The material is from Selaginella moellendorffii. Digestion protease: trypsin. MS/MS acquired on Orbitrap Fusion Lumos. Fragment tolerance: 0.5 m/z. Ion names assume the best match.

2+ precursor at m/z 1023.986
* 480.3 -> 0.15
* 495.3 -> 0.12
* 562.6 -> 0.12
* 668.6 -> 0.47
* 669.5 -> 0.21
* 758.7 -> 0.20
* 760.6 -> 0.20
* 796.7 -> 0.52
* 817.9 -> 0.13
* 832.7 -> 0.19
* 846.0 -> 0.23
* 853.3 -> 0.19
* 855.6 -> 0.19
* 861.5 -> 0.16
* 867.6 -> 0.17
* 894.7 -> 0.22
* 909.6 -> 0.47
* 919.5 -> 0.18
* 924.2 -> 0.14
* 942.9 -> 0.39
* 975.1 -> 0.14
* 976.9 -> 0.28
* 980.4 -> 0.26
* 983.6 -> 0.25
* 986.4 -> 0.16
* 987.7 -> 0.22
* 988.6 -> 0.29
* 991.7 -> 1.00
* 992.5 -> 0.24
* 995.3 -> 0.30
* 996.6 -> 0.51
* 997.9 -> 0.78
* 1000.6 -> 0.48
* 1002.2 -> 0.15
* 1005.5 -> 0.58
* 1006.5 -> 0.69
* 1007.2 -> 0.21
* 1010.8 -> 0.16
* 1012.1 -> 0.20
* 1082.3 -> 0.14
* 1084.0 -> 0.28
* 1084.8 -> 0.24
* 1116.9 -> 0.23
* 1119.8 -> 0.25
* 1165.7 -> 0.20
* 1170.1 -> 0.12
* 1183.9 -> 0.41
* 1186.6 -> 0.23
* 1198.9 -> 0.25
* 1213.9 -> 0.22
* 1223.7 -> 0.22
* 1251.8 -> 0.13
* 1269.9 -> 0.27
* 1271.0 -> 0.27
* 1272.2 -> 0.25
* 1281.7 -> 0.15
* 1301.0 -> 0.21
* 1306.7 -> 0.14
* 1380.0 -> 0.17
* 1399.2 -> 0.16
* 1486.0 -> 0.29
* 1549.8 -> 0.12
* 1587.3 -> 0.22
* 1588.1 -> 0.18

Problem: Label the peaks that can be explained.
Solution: 480.3 [y4], 562.6 [b5], 668.6 [y6], 669.5 [y6 iso1], 760.6 [b7-H2O], 796.7 [y7], 867.6 [y16²⁺], 909.6 [y8], 996.6 [y9], 1084.0 [y10], 1198.9 [y11], 1251.8 [b12], 1269.9 [y12], 1271.0 [y12 iso1], 1380.0 [b13], 1486.0 [y14]

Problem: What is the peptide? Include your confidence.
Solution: VLTM[+15.9949]TSEADSSLQSTFASR
Certainty: secure, 99%
Also possible: none